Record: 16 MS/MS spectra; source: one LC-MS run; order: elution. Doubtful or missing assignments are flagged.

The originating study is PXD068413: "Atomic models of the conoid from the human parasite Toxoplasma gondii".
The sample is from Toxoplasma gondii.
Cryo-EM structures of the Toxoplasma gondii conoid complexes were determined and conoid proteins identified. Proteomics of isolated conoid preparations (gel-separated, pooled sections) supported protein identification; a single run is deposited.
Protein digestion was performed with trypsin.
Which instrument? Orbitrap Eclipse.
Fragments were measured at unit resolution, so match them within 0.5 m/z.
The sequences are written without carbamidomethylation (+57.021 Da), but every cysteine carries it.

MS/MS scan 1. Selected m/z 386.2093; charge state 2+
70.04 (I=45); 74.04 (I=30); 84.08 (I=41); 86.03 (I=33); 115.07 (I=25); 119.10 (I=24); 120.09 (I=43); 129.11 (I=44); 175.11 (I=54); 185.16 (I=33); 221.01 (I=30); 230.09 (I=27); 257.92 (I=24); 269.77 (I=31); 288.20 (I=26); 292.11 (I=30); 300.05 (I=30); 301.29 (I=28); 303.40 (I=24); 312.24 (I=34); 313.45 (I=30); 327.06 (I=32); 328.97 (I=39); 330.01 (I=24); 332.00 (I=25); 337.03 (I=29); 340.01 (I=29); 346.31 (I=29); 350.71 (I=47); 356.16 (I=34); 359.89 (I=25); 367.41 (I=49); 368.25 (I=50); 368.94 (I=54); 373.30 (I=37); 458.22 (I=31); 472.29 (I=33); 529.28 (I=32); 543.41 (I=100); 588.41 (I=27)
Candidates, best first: unassigned

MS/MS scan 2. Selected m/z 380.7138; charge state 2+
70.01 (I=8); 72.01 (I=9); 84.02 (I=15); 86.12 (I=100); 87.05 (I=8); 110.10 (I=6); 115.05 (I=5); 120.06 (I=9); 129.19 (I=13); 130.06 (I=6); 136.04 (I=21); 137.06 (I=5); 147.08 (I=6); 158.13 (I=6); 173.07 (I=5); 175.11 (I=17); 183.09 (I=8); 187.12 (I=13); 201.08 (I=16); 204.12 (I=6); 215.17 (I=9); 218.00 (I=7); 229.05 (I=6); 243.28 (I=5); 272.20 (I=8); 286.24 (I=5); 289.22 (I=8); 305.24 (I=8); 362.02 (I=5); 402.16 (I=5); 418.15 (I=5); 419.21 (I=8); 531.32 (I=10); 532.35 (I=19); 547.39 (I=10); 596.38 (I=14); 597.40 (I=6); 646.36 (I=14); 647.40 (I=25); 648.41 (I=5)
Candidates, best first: unknown

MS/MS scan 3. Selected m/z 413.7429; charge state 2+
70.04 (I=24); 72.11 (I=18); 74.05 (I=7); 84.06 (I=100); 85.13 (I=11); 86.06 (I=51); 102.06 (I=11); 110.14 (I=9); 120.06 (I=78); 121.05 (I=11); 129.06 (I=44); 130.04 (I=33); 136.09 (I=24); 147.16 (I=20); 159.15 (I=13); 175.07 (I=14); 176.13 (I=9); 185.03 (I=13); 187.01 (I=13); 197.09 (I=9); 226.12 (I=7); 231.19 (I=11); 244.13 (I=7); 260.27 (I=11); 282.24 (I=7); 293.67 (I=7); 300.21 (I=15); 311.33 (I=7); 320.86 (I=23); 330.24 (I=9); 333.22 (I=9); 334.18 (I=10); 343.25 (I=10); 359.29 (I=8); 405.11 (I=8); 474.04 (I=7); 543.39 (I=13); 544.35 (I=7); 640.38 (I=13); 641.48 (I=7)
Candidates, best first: no peptide assigned

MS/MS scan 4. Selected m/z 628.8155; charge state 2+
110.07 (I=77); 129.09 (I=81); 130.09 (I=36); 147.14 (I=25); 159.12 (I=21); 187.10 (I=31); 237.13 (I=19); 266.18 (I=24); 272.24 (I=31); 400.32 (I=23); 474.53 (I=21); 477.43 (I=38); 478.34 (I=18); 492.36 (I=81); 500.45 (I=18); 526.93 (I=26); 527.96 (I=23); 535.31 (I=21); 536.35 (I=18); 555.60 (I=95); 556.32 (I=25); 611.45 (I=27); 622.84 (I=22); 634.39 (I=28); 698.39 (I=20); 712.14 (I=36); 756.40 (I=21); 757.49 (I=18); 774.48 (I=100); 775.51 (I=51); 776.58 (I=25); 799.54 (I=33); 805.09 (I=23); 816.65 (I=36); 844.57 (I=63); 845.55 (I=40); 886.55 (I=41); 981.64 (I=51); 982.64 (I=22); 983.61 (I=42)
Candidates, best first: unidentified

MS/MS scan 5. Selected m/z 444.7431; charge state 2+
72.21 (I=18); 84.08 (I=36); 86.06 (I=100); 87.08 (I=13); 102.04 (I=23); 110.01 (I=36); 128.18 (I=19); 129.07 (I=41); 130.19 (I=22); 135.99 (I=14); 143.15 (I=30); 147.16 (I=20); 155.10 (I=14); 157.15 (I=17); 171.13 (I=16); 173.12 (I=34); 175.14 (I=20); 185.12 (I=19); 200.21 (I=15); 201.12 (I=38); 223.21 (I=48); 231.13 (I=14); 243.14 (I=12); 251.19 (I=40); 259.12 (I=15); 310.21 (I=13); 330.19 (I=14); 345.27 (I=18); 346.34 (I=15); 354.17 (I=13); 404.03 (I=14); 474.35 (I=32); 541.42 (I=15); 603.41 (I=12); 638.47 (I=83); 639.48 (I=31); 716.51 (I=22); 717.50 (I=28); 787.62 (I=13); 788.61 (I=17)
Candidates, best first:
1) TAEAVAAQK	medium
Ion assignments:
72.21 (I=18) immonium V; 84.08 (I=36) ?; 86.06 (I=100) ?; 87.08 (I=13) ?; 102.04 (I=23) ?; 110.01 (I=36) ?; 128.18 (I=19) ?; 129.07 (I=41) y1-H2O; 130.19 (I=22) ?; 135.99 (I=14) ?; 143.15 (I=30) ?; 147.16 (I=20) y1; 155.10 (I=14) b2-H2O; 157.15 (I=17) ?; 171.13 (I=16) ?; 173.12 (I=34) b2; 175.14 (I=20) ?; 185.12 (I=19) ?; 200.21 (I=15) ?; 201.12 (I=38) ?; 223.21 (I=48) ?; 231.13 (I=14) ?; 243.14 (I=12) ?; 251.19 (I=40) ?; 259.12 (I=15) ?; 310.21 (I=13) ?; 330.19 (I=14) ?; 345.27 (I=18) ?; 346.34 (I=15) ?; 354.17 (I=13) ?; 404.03 (I=14) ?; 474.35 (I=32) ?; 541.42 (I=15) ?; 603.41 (I=12) ?; 638.47 (I=83) ?; 639.48 (I=31) ?; 716.51 (I=22) y7; 717.50 (I=28) ?; 787.62 (I=13) y8; 788.61 (I=17) ?

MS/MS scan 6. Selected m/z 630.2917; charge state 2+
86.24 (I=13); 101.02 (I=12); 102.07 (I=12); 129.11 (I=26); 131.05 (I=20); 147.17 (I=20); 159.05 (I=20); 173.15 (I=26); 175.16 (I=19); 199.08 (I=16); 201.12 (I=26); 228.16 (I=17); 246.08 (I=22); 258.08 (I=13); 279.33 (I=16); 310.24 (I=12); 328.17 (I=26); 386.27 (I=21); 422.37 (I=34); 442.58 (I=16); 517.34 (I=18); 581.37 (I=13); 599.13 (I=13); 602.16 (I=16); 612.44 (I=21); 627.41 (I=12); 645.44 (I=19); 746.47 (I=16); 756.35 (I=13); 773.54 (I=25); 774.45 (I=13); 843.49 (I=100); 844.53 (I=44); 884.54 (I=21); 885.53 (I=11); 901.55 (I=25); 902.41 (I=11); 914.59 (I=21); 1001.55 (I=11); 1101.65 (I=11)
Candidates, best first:
1) ESEAPDVEVER	fairly high
Modifications: none
Monoisotopic mass: 1258.5677 Da
Mass error: +0.9 ppm
Protein's organism: Toxoplasma gondii
Residues the ladder does not order: E1-E3, D6-E10
Ion assignments:
86.24 (I=13) ?; 101.02 (I=12) ?; 102.07 (I=12) a1; 129.11 (I=26) ?; 131.05 (I=20) ?; 147.17 (I=20) ?; 159.05 (I=20) ?; 173.15 (I=26) ?; 175.16 (I=19) y1; 199.08 (I=16) b2-H2O; 201.12 (I=26) ?; 228.16 (I=17) ?; 246.08 (I=22) ?; 258.08 (I=13) ?; 279.33 (I=16) ?; 310.24 (I=12) ?; 328.17 (I=26) b3-H2O; 386.27 (I=21) y3-NH3; 422.37 (I=34) y7++; 442.58 (I=16) ?; 517.34 (I=18) ?; 581.37 (I=13) ?; 599.13 (I=13) ?; 602.16 (I=16) ?; 612.44 (I=21) ?; 627.41 (I=12) ?; 645.44 (I=19) ?; 746.47 (I=16) y6; 756.35 (I=13) ?; 773.54 (I=25) ?; 774.45 (I=13) ?; 843.49 (I=100) y7; 844.53 (I=44) y7 13C; 884.54 (I=21) ?; 885.53 (I=11) ?; 901.55 (I=25) ?; 902.41 (I=11) ?; 914.59 (I=21) y8; 1001.55 (I=11) ?; 1101.65 (I=11) ?

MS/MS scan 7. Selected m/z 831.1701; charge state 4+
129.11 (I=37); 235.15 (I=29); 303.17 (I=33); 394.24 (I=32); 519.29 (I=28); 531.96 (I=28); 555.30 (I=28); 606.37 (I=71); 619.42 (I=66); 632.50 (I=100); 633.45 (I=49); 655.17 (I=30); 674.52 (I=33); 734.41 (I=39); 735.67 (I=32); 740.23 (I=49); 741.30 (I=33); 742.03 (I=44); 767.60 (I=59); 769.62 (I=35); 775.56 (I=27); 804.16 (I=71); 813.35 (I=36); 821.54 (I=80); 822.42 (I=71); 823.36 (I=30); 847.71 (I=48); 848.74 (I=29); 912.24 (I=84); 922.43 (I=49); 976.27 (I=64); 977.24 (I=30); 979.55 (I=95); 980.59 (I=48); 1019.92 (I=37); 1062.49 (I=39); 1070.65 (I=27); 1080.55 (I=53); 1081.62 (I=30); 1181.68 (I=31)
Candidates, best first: no reliable match

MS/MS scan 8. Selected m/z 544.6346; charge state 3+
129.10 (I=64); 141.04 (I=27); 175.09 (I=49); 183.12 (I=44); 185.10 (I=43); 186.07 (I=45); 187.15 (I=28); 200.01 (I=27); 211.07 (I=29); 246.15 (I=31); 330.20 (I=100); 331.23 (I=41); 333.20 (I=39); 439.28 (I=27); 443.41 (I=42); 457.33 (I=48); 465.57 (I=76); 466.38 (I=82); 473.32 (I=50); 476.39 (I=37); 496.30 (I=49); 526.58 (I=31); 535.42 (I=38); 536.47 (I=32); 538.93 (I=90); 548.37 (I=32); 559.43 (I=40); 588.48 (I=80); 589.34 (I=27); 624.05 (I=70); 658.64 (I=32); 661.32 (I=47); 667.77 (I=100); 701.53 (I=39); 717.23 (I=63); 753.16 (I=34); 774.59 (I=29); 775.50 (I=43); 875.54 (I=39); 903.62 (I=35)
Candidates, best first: no confident match

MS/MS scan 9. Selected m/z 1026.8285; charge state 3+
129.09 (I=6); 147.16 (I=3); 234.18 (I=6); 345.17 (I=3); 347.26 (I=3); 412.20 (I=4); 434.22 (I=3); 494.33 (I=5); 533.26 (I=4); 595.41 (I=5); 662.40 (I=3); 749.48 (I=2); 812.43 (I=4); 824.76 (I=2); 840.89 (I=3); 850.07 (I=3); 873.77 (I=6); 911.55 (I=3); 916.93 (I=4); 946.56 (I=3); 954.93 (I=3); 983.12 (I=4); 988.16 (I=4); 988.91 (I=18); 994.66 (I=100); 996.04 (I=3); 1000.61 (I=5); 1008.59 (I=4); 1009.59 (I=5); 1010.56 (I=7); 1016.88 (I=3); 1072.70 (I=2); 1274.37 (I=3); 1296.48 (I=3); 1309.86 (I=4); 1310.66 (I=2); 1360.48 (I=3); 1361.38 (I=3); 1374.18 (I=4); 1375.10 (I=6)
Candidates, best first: none found

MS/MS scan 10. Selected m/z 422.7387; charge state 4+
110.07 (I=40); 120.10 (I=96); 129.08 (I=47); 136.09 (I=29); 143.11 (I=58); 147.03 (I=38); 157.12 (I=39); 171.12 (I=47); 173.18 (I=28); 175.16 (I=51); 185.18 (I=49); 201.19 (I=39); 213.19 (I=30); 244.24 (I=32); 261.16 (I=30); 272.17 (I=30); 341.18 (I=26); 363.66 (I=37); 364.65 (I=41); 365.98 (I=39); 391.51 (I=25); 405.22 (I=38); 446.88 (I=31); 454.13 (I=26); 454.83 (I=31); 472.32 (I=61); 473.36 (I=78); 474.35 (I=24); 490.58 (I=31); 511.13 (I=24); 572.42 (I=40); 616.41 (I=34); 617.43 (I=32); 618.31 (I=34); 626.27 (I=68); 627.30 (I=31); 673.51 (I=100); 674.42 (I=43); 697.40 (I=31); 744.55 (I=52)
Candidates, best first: none found

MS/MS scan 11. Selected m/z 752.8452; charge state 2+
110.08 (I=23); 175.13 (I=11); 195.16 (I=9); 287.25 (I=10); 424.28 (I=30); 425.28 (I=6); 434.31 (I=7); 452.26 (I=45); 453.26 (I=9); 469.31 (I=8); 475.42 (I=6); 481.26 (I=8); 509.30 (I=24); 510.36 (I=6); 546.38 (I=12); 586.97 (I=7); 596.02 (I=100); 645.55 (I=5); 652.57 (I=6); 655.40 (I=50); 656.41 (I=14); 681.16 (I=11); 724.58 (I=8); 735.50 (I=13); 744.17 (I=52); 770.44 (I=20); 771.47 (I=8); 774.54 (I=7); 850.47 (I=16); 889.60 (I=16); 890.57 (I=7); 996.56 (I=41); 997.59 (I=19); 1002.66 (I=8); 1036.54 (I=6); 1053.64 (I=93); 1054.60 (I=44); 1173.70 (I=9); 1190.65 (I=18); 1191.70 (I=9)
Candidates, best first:
1) SFGCHEGGREGRR	low
Ion assignments:
110.08 (I=23) immonium H; 175.13 (I=11) y1; 195.16 (I=9) ?; 287.25 (I=10) ?; 424.28 (I=30) a4; 425.28 (I=6) ?; 434.31 (I=7) b4-H2O; 452.26 (I=45) b4; 453.26 (I=9) b4 13C; 469.31 (I=8) ?; 475.42 (I=6) ?; 481.26 (I=8) ?; 509.30 (I=24) ?; 510.36 (I=6) ?; 546.38 (I=12) ?; 586.97 (I=7) ?; 596.02 (I=100) ?; 645.55 (I=5) ?; 652.57 (I=6) ?; 655.40 (I=50) y5-H2O; 656.41 (I=14) y5-H2O 13C; 681.16 (I=11) ?; 724.58 (I=8) ?; 735.50 (I=13) ?; 744.17 (I=52) parent-H2O++; 770.44 (I=20) y7-NH3; 771.47 (I=8) y7-NH3 13C; 774.54 (I=7) ?; 850.47 (I=16) ?; 889.60 (I=16) ?; 890.57 (I=7) ?; 996.56 (I=41) ?; 997.59 (I=19) ?; 1002.66 (I=8) ?; 1036.54 (I=6) y9-NH3; 1053.64 (I=93) y9; 1054.60 (I=44) y9 13C; 1173.70 (I=9) ?; 1190.65 (I=18) ?; 1191.70 (I=9) ?

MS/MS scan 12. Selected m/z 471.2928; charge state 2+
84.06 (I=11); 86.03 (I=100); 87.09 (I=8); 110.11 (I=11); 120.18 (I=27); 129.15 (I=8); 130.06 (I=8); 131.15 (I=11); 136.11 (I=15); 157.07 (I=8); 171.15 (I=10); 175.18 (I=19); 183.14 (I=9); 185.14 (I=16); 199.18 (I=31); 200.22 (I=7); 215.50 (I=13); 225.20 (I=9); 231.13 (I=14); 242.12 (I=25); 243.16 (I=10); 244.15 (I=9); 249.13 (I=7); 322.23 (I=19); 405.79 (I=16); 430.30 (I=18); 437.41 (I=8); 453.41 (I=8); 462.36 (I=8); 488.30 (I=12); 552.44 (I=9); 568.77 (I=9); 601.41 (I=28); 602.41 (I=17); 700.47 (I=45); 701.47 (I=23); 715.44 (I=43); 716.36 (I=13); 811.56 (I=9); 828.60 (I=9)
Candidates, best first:
1) LQVLEIAR	fairly high
Modifications: none
Monoisotopic mass: 940.5706 Da
Mass error: +0.5 ppm
Protein's organism: Toxoplasma gondii
Residues the ladder does not order: E5-A7
Ion assignments:
84.06 (I=11) ?; 86.03 (I=100) ?; 87.09 (I=8) ?; 110.11 (I=11) ?; 120.18 (I=27) ?; 129.15 (I=8) ?; 130.06 (I=8) ?; 131.15 (I=11) ?; 136.11 (I=15) ?; 157.07 (I=8) y1-H2O; 171.15 (I=10) ?; 175.18 (I=19) y1; 183.14 (I=9) ?; 185.14 (I=16) ?; 199.18 (I=31) ?; 200.22 (I=7) ?; 215.50 (I=13) ?; 225.20 (I=9) b2-NH3; 231.13 (I=14) ?; 242.12 (I=25) b2; 243.16 (I=10) ?; 244.15 (I=9) ?; 249.13 (I=7) ?; 322.23 (I=19) ?; 405.79 (I=16) ?; 430.30 (I=18) ?; 437.41 (I=8) ?; 453.41 (I=8) ?; 462.36 (I=8) parent-H2O++; 488.30 (I=12) y4; 552.44 (I=9) ?; 568.77 (I=9) ?; 601.41 (I=28) y5; 602.41 (I=17) ?; 700.47 (I=45) y6; 701.47 (I=23) y6 13C; 715.44 (I=43) ?; 716.36 (I=13) ?; 811.56 (I=9) ?; 828.60 (I=9) y7

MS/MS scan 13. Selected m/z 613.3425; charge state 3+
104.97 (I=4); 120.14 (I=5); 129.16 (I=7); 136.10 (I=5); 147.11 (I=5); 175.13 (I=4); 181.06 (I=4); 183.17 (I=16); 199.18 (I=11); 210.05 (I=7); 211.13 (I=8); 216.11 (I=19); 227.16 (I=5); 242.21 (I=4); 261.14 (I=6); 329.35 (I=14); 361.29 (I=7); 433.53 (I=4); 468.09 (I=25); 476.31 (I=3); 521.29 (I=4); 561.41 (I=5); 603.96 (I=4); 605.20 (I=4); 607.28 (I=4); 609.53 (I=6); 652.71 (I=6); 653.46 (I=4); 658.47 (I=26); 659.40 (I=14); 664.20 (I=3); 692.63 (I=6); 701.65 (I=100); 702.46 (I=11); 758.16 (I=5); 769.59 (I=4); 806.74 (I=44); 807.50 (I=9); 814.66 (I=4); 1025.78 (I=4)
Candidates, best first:
1) LLPIPSSGPLGSSAETRR	fairly high
Modifications: none
Monoisotopic mass: 1837.0058 Da
Mass error: -0.0 ppm
Protein's organism: Toxoplasma gondii
Residues the ladder does not order: P5-S6, S7-S13, E15-R17
Ion assignments:
104.97 (I=4) ?; 120.14 (I=5) ?; 129.16 (I=7) ?; 136.10 (I=5) ?; 147.11 (I=5) ?; 175.13 (I=4) y1; 181.06 (I=4) ?; 183.17 (I=16) ?; 199.18 (I=11) a2; 210.05 (I=7) ?; 211.13 (I=8) ?; 216.11 (I=19) ?; 227.16 (I=5) b2; 242.21 (I=4) ?; 261.14 (I=6) ?; 329.35 (I=14) ?; 361.29 (I=7) ?; 433.53 (I=4) ?; 468.09 (I=25) y14+++; 476.31 (I=3) ?; 521.29 (I=4) ?; 561.41 (I=5) y4; 603.96 (I=4) b13++; 605.20 (I=4) ?; 607.28 (I=4) ?; 609.53 (I=6) y12++; 652.71 (I=6) ?; 653.46 (I=4) ?; 658.47 (I=26) ?; 659.40 (I=14) ?; 664.20 (I=3) ?; 692.63 (I=6) ?; 701.65 (I=100) y14++; 702.46 (I=11) ?; 758.16 (I=5) y15++; 769.59 (I=4) ?; 806.74 (I=44) y16++; 807.50 (I=9) ?; 814.66 (I=4) ?; 1025.78 (I=4) ?

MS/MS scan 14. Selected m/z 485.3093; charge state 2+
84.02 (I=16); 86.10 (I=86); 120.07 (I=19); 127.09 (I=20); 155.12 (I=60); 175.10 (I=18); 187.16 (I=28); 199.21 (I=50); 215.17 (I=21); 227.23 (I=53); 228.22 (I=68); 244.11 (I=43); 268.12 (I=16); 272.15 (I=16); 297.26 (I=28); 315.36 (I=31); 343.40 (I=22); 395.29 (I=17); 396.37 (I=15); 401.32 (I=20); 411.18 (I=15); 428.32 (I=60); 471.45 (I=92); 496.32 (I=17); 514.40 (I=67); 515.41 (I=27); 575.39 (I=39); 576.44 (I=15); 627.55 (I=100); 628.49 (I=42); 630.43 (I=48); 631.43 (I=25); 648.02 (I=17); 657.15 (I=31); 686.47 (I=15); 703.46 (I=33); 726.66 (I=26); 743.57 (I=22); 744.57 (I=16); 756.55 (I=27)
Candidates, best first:
1) GDAVILILR	fairly high
Modifications: none
Monoisotopic mass: 968.6019 Da
Mass error: +2.2 ppm
Protein's organism: Toxoplasma gondii
Residues the ladder does not order: G1-A3
Ion assignments:
84.02 (I=16) ?; 86.10 (I=86) immonium L/I; 120.07 (I=19) ?; 127.09 (I=20) ?; 155.12 (I=60) b2-H2O; 175.10 (I=18) y1; 187.16 (I=28) ?; 199.21 (I=50) ?; 215.17 (I=21) ?; 227.23 (I=53) ?; 228.22 (I=68) ?; 244.11 (I=43) b3; 268.12 (I=16) ?; 272.15 (I=16) ?; 297.26 (I=28) ?; 315.36 (I=31) ?; 343.40 (I=22) b4; 395.29 (I=17) ?; 396.37 (I=15) ?; 401.32 (I=20) y3; 411.18 (I=15) ?; 428.32 (I=60) ?; 471.45 (I=92) ?; 496.32 (I=17) ?; 514.40 (I=67) y4; 515.41 (I=27) y4 13C; 575.39 (I=39) ?; 576.44 (I=15) ?; 627.55 (I=100) y5; 628.49 (I=42) y5 13C; 630.43 (I=48) ?; 631.43 (I=25) ?; 648.02 (I=17) ?; 657.15 (I=31) ?; 686.47 (I=15) ?; 703.46 (I=33) ?; 726.66 (I=26) y6; 743.57 (I=22) ?; 744.57 (I=16) ?; 756.55 (I=27) ?

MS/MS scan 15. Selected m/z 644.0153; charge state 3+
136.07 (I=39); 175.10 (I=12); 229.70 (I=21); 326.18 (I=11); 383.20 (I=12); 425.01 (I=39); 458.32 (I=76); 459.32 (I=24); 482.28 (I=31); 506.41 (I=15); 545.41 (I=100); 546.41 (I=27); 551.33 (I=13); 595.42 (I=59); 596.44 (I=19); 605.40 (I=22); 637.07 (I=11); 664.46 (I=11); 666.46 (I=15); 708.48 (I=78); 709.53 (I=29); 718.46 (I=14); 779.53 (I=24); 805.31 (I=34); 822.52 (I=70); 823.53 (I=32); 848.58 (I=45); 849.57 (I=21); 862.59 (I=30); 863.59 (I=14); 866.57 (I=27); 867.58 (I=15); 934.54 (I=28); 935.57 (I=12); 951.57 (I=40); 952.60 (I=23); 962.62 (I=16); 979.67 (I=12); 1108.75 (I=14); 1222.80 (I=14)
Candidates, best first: unidentified

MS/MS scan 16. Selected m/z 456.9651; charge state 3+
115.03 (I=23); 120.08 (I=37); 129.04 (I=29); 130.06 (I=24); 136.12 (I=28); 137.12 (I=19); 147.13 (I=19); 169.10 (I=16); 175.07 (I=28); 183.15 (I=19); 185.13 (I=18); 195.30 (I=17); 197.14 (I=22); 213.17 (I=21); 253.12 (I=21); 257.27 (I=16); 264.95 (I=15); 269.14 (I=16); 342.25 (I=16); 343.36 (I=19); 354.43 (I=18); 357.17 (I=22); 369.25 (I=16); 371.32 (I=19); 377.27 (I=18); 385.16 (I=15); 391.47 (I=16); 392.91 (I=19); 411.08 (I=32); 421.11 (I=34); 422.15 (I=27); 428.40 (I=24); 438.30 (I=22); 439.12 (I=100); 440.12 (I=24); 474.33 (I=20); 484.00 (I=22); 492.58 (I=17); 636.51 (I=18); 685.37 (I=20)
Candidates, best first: unknown